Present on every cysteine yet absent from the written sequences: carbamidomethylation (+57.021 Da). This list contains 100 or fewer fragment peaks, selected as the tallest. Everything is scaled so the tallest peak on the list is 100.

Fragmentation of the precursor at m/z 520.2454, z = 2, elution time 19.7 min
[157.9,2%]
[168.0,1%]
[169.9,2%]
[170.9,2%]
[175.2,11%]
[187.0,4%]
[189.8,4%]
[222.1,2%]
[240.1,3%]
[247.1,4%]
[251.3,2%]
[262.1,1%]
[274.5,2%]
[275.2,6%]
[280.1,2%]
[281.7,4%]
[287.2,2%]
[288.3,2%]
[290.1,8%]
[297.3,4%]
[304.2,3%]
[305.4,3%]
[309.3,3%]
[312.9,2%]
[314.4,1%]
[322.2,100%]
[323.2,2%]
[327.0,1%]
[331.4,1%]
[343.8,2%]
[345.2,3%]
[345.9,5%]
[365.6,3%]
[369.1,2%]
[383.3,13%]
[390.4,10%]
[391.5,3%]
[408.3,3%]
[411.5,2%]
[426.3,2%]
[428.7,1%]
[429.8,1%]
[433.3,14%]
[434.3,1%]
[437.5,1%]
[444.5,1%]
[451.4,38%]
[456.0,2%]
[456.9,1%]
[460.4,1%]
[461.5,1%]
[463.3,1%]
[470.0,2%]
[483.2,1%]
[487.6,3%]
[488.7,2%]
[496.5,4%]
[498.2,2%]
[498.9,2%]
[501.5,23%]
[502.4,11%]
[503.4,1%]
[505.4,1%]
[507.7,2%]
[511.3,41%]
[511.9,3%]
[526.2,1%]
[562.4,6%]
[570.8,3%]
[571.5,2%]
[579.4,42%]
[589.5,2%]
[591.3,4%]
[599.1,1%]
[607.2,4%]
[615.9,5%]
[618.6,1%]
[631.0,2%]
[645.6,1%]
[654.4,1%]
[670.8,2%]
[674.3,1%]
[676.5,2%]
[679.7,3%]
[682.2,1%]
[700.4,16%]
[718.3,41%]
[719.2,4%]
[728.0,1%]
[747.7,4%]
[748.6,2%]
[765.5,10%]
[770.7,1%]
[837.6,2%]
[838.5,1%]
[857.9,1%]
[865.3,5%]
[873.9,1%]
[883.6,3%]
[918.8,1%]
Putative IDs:
#1 [Gln->pyro-Glu]-QYGEKEFR (98%)
Calculated monoisotopic mass: 1038.4771 Da
Precursor mass error: -0.8 ppm
Explained intensity: 62%
Bonds covered: 5 of 7
Neutral mass: 1038.476 Da
Interpreted peaks: 175.2 [y1], 247.1 [a2], 275.2 [b2], 290.1 [y4 2+], 322.2 [y2], 383.3 [y6 2+], 433.3 [y3-H2O or b7 2+], 451.4 [y3], 511.3 [p-H2O 2+], 562.4 [y4-NH3], 579.4 [y4], 700.4 [b6-H2O], 718.3 [b6], 719.2 [b6 isotope], 765.5 [y6]

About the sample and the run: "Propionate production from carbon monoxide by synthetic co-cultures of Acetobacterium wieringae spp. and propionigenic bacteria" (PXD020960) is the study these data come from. Species listed for the study: Acetobacterium wieringae and Anaerotignum neopropionicum DSM 3847. Recorded for this sample: strain: Acetobacterium wieringae strain JM + Anaerotignum neopropionicum DSM 3847; material: cell pellet; treatment: carbon monoxide with 20 mM acetate; medium: basal medium with 1 mM formate, 0.1 g/L yeast extract, 20 mM acetate, CO/N2/CO2 (50:30:20) headspace; time: day 15; extract: SDS lysate, in-gel trypsin digest; fraction: gel slice 2. enzyme=trypsin. The measurements used LTQ Orbitrap as the mass spectrometer and CID for fragmentation. MS2 resolution: low (0.5 m/z tolerance).